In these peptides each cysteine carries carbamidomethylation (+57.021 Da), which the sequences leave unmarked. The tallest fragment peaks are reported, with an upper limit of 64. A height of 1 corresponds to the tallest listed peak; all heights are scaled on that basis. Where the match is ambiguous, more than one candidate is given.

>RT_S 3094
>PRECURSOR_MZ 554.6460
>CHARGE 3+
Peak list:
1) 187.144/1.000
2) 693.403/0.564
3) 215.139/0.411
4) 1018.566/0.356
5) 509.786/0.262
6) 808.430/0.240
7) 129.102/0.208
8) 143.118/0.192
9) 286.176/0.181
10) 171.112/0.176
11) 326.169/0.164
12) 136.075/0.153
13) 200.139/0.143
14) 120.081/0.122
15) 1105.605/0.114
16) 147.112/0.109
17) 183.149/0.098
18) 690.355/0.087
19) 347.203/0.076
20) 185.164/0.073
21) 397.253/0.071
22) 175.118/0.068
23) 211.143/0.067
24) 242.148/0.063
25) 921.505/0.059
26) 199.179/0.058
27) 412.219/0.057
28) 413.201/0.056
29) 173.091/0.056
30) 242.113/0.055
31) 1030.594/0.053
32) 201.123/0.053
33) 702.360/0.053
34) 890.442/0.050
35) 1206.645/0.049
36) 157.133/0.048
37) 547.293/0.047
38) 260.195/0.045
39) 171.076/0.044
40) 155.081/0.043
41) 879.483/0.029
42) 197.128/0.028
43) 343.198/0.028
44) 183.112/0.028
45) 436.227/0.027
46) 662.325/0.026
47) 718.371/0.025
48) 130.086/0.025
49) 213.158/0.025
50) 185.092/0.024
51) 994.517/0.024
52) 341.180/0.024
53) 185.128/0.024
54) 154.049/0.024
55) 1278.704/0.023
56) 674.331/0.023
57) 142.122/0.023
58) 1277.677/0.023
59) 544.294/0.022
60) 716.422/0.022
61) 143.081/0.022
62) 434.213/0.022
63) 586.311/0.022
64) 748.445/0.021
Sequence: TLAVATSPIDPAQHLK
Chance of being right: 99%
Mods: none; Error: +0.8 ppm; Explained intensity: 77%; Cleavages seen: 12 of 15; Order not shown by the fragments: T1-L2, P11-Q13
Matched peaks: [(129.102, "y1-H2O"), (130.086, "y1-NH3"), (143.118, "internal AV-CO"), (147.112, "y1"), (155.081, "internal AT-H2O"), (157.133, "internal LA-CO"), (171.112, "internal AV"), (173.091, "internal AT"), (183.149, "internal PI-CO"), (185.092, "internal SP"), (185.128, "internal LA"), (187.144, "a2"), (197.128, "b2-H2O"), (211.143, "internal PI"), (215.139, "b2"), (242.148, "internal AVA"), (260.195, "y2"), (286.176, "b3"), (326.169, "internal PID"), (343.198, "internal AVAT"), (347.203, "y6++"), (397.253, "y3"), (413.201, "internal SPID"), (434.213, "internal PAQH"), (509.786, "y9++"), (544.294, "y10-H2O++"), (547.293, "internal PAQHL"), (693.403, "y6"), (808.430, "y7"), (921.505, "y8"), (1018.566, "y9"), (1105.605, "y10"), (1206.645, "y11"), (1277.677, "y12")]

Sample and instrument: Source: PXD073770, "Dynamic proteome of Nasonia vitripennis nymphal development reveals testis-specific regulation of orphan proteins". The sample derives from Nasonia vitripennis. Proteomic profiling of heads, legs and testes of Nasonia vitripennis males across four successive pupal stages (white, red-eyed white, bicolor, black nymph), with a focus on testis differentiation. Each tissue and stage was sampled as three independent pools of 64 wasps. Peptides were produced with trypsin as the protease. Data acquired on Q Exactive HF.